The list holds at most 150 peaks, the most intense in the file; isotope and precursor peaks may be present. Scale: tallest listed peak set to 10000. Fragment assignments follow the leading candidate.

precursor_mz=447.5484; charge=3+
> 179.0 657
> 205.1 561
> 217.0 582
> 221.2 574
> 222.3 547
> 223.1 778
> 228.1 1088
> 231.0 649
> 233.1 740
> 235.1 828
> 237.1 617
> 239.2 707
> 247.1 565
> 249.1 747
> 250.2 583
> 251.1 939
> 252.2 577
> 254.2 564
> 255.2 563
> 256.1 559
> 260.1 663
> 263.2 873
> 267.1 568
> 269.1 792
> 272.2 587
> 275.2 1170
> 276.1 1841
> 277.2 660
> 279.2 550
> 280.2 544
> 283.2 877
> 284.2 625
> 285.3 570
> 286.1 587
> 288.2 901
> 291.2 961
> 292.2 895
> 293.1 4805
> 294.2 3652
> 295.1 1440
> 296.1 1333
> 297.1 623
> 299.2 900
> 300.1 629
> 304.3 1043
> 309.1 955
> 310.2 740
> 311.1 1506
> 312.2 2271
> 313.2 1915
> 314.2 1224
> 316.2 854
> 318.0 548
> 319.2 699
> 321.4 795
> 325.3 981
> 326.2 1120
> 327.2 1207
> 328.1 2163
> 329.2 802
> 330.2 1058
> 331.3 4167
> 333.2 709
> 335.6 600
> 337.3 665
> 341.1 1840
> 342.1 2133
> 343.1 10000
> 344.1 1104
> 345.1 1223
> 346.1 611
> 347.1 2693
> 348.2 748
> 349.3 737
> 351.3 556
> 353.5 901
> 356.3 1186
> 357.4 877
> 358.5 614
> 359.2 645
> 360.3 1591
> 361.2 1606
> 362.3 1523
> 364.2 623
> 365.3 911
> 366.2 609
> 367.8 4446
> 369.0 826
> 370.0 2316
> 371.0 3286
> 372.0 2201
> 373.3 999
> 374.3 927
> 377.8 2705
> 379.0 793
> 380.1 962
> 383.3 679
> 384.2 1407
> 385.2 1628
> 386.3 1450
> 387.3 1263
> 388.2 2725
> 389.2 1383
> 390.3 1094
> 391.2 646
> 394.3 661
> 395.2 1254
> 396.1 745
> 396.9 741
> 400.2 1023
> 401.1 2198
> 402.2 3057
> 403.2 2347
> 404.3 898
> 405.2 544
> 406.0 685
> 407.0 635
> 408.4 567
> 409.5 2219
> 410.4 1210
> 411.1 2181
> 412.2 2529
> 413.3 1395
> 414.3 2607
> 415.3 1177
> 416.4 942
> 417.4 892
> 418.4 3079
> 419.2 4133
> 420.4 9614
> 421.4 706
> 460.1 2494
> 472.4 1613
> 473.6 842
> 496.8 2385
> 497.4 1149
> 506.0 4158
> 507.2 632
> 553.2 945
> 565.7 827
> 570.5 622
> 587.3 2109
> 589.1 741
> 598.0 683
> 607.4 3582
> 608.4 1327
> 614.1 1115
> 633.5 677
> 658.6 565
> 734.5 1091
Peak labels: y(3) +PSK (331.3), y(5) +FE (607.4), y(5)^2 (304.3), y(6)^2 +M[Oxidation] (377.8), b(2) +RA (228.1), b(3) +P (325.3), b(4) +F (472.4), b(5) +D (587.3), b(6) +M[Oxidation] (734.5), b(6)^2 (367.8), b(8)^2 +FE (506.0), y(5) M+1 (608.4)
Candidate peptides:
* RAPFDM[Oxidation]FEPSK 0.99
Modified residues: oxidation on M6 | Mass error: +0.2 ppm | Intensity explained: 14% | Bond coverage: 6 of 10 | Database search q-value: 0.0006 | Stretches of unproven order: R1-A2, F7-E8, P9-K11

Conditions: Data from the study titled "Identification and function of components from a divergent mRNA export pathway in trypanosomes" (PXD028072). Material from Trypanosoma cruzi Dm28c was analysed. The sample: strain: Dm28c; genotype: wild type. The proteins had been digested by trypsin. The instrument was LTQ Orbitrap XL ETD. MS2 resolution: low (0.5 m/z tolerance).